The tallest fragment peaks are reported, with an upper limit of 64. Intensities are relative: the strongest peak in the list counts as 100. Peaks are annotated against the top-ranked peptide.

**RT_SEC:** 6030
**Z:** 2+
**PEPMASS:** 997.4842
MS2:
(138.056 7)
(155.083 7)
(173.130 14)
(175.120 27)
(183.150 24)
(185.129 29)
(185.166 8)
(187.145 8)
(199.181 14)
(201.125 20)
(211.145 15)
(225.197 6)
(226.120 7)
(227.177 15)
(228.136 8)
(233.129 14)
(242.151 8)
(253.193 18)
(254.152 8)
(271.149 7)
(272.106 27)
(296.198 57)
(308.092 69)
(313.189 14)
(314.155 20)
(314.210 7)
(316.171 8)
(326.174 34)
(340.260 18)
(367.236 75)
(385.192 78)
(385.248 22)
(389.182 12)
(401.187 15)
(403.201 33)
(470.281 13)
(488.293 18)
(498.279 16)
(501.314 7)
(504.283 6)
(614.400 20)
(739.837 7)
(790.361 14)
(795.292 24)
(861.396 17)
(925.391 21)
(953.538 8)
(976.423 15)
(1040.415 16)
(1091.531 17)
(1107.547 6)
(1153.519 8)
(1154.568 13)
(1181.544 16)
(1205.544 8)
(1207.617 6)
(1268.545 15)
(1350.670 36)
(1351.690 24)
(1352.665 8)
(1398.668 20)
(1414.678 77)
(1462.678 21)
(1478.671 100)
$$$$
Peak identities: y1 at 175.12; y8 at 925.39; y9 at 1040.42; y11 at 1268.55; y13 at 1478.67; y13++ at 739.84; b2 at 185.13; b3 at 316.17; b4 at 403.20; y8-CH4SO at 861.40; y9-CH4SO at 976.42; y13-CH4SO at 1414.68; b4-H2O at 385.19; b5-H2O at 498.28; int(PID) at 326.17
Proposed sequence: IAMSIPIDIDAGM(+15.99)NM(+15.99)VDR (confident)
Modified residues: oxidation on M13 and oxidation on M15; Monoisotopic mass: 1992.9319 Da; Share of listed intensity explained: 37%; Protein: Putative vitellogenin-1 (A0A4D5RFE2); Precursor neutral mass: 1992.954 Da; Order taken from the database: I1-A2, P6-I7, D8-I9, A11-D17

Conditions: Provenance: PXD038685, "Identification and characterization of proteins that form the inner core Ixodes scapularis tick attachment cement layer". The study covers Ixodes scapularis and Oryctolagus cuniculus. The study identifies proteins forming the inner core layer of Ixodes scapularis attachment cement, aiming to find targets whose disruption would prevent tick feeding. Cement was isolated by laser-capture microdissection from cryosections of rabbit skin biopsies at sites where adult female ticks had been attached for 6 h or 24 h, and proteins were identified by LC-MS/MS, with unfed tick mouthparts used for comparison. Experimental condition: extract: urea protein extract, trypsin digest. For digestion, trypsin was used. Spectrometer: Q Exactive HF.